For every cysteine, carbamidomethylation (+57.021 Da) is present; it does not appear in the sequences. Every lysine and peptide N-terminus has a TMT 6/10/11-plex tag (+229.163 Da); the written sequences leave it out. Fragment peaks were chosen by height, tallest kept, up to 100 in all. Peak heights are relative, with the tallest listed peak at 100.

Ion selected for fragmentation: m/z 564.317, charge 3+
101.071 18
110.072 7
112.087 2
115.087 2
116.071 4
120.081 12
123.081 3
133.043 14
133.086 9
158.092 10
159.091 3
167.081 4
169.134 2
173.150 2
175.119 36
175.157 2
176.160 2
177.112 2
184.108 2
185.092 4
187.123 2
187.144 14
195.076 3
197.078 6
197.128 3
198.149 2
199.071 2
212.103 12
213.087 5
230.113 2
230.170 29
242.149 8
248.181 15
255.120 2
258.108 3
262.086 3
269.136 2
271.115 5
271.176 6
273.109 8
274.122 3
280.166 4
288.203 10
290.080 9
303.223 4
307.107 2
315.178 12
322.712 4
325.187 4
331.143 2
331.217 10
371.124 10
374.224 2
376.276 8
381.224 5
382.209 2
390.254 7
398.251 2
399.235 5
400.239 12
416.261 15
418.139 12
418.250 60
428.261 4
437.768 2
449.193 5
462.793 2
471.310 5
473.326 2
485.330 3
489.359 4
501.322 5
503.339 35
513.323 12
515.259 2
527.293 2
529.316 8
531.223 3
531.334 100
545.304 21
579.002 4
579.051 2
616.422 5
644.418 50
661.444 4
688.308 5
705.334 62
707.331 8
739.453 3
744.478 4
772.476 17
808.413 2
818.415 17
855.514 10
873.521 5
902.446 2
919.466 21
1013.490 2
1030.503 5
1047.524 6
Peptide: TSILQTLCEQLR (confidence 99%)
Modified residues: only the fixed ones
Formula: C69[13C]4H128N19[15N]O23S
Intensity explained: 73%
Bonds covered: 11 of 11
Precursor neutral mass: 1689.929 Da
Fragment assignments:
mz,ion
101.071,Imm-Q
112.087,Imm-R-17
133.043,Imm-C(cam)
158.092,y1-17
175.119,y1
212.103,int(QT-18)
230.113,int(QT)
230.170,intact tag
242.149,int(LQ)
258.108,int(EQ)
262.086,int(CE-28)
271.176,y2-17
274.122,int(LC)
288.203,y2
290.080,int(CE)
303.223,a1
331.217,b1
390.254,a2
398.251,y3-18
399.235,y3-17
400.239,b2-18
416.261,y3
418.139,int(CEQ)
418.250,b2
503.339,a3
513.323,b3-18
515.259,y8-18^2
527.293,y4-18
531.223,int(LCEQ)
531.334,b3
545.304,y4
616.422,a4
644.418,b4
688.308,y5-17
705.334,y5
744.478,a5
772.476,b5
818.415,y6
855.514,b6-18
873.521,b6
902.446,y7-17
919.466,y7
1030.503,y8-17
1047.524,y8

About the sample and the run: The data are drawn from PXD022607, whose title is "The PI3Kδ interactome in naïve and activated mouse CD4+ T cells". The sample was taken from Mus musculus. Experimental condition: material: CD4+ T cell blasts; extract: streptavidin affinity purification; mixed: p110δ-AviTag vs control pull-down, unstimulated vs TCR-stimulated. Proteolytic enzyme: trypsin. Fragmentation by HCD; spectra measured on Q Exactive Plus.